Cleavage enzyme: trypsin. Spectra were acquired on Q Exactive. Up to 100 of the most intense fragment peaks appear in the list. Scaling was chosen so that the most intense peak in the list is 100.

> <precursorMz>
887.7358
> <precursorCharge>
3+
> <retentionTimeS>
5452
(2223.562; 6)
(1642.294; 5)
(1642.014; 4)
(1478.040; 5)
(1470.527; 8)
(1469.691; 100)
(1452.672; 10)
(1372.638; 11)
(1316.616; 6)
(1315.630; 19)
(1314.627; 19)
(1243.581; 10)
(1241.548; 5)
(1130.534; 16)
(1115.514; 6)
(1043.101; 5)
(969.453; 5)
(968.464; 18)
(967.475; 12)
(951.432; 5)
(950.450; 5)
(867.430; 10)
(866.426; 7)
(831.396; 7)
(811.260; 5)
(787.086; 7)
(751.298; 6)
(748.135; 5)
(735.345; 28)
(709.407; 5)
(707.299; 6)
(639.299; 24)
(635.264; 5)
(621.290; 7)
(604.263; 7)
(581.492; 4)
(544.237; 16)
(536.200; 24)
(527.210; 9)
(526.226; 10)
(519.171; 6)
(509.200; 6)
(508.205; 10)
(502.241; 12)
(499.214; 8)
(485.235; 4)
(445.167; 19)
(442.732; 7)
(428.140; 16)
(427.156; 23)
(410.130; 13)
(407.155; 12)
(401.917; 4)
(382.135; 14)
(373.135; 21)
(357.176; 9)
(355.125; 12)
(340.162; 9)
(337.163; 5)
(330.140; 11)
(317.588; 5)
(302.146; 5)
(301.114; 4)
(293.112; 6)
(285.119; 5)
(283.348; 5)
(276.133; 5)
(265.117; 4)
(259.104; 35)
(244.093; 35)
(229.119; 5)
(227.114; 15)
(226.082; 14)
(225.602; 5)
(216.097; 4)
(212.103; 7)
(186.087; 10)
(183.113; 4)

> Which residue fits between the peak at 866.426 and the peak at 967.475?
gap=101.049; residue=threonine (T); residue mass=101.048

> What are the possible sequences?
1. SGNADVYENEIPGGQYTNLHFQAH, confident

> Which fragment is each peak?
186.087 is internal NA | 212.103 is internal PGG | 216.097 is internal TN | 226.082 is internal EN-H2O | 227.114 is y2 | 244.093 is internal EN | 259.104 is b3 | 265.117 is internal YT | 276.133 is internal FQ | 293.112 is internal YE | 301.114 is internal NAD | 302.146 is a4 | 330.140 is b4 | 337.163 is y3-H2O | 340.162 is internal PGGQ | 355.125 is internal ENE-H2O | 357.176 is internal NEI | 373.135 is internal ENE | 407.155 is internal YEN | 427.156 is b5-H2O | 428.140 is b5-NH3 | 445.167 is b5 | 502.241 is y4 | 526.226 is b6-H2O | 527.210 is b6-NH3 | 536.200 is internal YENE | 544.237 is b6 | 621.290 is y10-NH3²⁺ | 639.299 is y5 | 707.299 is b7 | 735.345 is y13²⁺ | 866.426 is y7 | 950.450 is y8-NH3 | 967.475 is y8 | 1130.534 is y9 | 1372.638 is y12 | 1452.672 is y13-NH3 | 1469.691 is y13